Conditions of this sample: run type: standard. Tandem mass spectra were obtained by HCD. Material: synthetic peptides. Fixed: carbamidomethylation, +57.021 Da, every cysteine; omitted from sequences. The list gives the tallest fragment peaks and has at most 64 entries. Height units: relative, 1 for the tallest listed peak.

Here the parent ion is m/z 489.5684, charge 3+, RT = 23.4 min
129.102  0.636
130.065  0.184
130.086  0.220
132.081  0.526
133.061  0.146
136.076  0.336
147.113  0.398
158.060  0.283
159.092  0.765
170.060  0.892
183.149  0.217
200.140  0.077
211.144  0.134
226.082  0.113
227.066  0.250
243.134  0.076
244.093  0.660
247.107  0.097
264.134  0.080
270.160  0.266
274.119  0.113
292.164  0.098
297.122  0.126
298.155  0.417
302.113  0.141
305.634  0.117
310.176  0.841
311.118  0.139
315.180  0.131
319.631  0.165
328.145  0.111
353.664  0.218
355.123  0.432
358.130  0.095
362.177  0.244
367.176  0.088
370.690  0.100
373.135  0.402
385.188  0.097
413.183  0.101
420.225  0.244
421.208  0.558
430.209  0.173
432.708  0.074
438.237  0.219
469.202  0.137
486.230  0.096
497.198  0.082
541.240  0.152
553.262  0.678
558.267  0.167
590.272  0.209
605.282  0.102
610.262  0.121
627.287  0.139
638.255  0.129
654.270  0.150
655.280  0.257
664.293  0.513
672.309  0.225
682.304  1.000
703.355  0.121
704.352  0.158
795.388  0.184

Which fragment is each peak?
y(1)-H2O (129.102) | y(1)-NH3 (130.086) | imm. Y (136.076) | y(1) (147.113) | imm. W (159.092) | internal-IE (243.134) | internal-DQ (244.093) | y(2)-H2O (292.164) | b(2)-NH3 (298.155) | y(2) (310.176) | b(2) (315.180) | b(5)-NH3^2 (328.145) | internal-EDQ-H2O (355.123) | internal-EDQ (373.135) | b(3)-NH3 (413.183) | y(3)-H2O (420.225) | y(3)-NH3 (421.208) | b(3) (430.209) | y(3) (438.237) | internal-KDQN (486.230) | b(4)-NH3 (541.240) | y(4) (553.262) | b(4) (558.267) | b(5)-NH3 (655.280) | y(5)-H2O (664.293) | b(5) (672.309) | y(5) (682.304) | y(6) (795.388)

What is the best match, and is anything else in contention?
WKDQNIEDQYK
P(correct): 99%

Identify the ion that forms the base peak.
Ion: y(5). m/z: 682.304. Corresponds to the last 5 residues (EDQYK), charge 1+.